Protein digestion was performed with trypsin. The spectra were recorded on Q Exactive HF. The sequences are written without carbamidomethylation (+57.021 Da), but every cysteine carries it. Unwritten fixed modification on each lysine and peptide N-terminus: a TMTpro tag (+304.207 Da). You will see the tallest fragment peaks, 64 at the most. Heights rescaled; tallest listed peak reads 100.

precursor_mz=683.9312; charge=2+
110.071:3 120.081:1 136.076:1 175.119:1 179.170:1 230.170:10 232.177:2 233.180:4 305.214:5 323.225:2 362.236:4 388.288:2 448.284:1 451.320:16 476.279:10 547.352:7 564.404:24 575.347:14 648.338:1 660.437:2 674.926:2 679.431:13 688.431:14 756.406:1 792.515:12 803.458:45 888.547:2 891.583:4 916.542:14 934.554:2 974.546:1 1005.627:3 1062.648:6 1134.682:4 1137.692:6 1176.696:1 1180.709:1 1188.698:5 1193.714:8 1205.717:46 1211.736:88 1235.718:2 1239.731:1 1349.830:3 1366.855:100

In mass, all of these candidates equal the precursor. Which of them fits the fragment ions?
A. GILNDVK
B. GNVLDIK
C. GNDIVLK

B
Matched b and y ions by option: 4 for A, 12 for B and 8 for C.

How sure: very high
Ions assigned: [(305.21, "intact tag"), (362.24, "b1"), (448.28, "a2"), (451.32, "y1"), (476.28, "b2"), (547.35, "a3"), (564.40, "y2"), (575.35, "b3"), (660.44, "a4"), (674.93, "precursor-18(2+)"), (679.43, "y3"), (688.43, "b4"), (792.52, "y4"), (803.46, "b5"), (888.55, "a6"), (891.58, "y5"), (916.54, "b6"), (1005.63, "y6"), (1366.86, "precursor")]